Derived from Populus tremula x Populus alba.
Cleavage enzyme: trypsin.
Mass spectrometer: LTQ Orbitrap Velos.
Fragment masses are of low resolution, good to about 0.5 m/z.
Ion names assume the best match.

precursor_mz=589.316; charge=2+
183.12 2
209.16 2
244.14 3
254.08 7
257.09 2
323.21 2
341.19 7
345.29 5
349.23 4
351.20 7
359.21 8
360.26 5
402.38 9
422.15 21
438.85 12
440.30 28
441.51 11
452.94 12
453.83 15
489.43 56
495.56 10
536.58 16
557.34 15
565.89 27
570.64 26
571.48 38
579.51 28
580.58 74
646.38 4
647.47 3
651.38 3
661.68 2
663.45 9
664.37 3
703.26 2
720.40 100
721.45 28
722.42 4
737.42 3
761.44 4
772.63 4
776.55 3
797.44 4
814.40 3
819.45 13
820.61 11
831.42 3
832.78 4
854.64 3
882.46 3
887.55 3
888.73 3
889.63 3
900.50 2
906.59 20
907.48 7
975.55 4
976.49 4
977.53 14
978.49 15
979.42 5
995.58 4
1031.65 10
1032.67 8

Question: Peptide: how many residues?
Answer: Residue count: 11.

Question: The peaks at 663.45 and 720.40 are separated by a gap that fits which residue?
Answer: The peaks are 56.95 apart, matching glycine (G) with residue mass 57.02.

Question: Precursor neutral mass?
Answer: The value is 1176.617 Da, the product of (m/z − 1.00728) and 2.

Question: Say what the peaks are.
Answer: {"y5": 663.45, "y6": 720.40, "y7": 819.45, "y8": 906.59, "y8^2+": 453.83, "y9": 977.53, "y9^2+": 489.43, "b4": 359.21, "b10": 1031.65, "y5-NH3": 646.38, "b2-H2O": 183.12, "b4-H2O": 341.19, "b5-H2O": 440.30, "b9-H2O": 900.50, "a3": 244.14, "precursor-H2O^2+": 580.58, "y5 M+1": 664.37, "y6 M+1": 721.45, "y8 M+1": 907.48, "b10 M+1": 1032.67}

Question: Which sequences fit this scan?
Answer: VTASVGQM[+15.9949]QLK
Probability correct: 99%